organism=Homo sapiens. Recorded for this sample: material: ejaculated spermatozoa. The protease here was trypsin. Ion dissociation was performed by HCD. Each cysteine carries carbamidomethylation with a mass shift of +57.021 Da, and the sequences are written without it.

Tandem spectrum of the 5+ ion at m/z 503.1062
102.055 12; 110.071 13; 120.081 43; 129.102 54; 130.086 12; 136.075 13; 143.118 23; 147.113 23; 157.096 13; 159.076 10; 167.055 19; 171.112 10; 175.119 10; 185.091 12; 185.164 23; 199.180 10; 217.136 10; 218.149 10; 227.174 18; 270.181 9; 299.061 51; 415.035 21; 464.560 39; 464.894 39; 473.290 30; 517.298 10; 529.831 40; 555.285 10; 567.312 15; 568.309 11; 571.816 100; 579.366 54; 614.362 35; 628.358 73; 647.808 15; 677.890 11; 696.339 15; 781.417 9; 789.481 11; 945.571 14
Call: KGSTAVGIRGTNIVVLGVEKKSVAK
How sure: fairly confident
Calculated monoisotopic mass: 2510.4908 Da
Intensity explained: 48%
Cleavages seen: 8 of 24
Protein match: Proteasome subunit alpha-type 8 (PSMA8, Q8TAA3)
Observed mass: 2510.495 Da
Residues whose order the peaks leave open: K1-N12, G17-V18, E19-V23
Fragment ions: {"147.113": "y(1)", "218.149": "y(2)", "789.481": "y(7)", "945.571": "y(9)", "473.290": "y(9)(2+)", "529.831": "y(10)(2+)", "579.366": "y(11)(2+)", "571.816": "b(12)(2+)", "628.358": "b(13)(2+)", "677.890": "b(14)(2+)", "129.102": "y(1)-18", "130.086": "y(1)-17", "270.181": "int(VGI)", "102.055": "Imm-E"}